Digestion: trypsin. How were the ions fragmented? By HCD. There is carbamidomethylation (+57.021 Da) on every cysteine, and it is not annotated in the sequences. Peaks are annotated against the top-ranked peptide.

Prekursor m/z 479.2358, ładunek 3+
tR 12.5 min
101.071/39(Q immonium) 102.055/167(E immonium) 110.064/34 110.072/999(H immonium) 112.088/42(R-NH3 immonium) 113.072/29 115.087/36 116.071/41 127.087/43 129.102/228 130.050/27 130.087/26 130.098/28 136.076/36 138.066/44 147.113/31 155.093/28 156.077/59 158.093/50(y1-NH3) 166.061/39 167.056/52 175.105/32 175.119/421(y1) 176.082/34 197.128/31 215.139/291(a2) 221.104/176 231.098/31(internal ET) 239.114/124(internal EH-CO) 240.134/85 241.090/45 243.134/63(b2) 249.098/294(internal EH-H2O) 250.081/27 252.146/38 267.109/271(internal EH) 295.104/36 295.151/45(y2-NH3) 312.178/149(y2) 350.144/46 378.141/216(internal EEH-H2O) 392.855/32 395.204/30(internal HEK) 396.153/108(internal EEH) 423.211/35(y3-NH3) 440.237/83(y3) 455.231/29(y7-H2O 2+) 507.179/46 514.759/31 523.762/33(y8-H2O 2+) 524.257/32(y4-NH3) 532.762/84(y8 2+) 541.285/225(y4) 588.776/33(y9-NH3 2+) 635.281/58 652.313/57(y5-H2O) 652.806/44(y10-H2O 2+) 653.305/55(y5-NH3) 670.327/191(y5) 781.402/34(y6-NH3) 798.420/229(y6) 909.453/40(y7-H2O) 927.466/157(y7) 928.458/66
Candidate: LEEHEKETQHR
Probability: 99%
Calculated mass: 1434.6852 Da | Mass error: +0.3 ppm | Bonds covered: 9 of 10 | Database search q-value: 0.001 | Neutral mass: 1434.686 Da | Residues the ladder does not order: L1-E2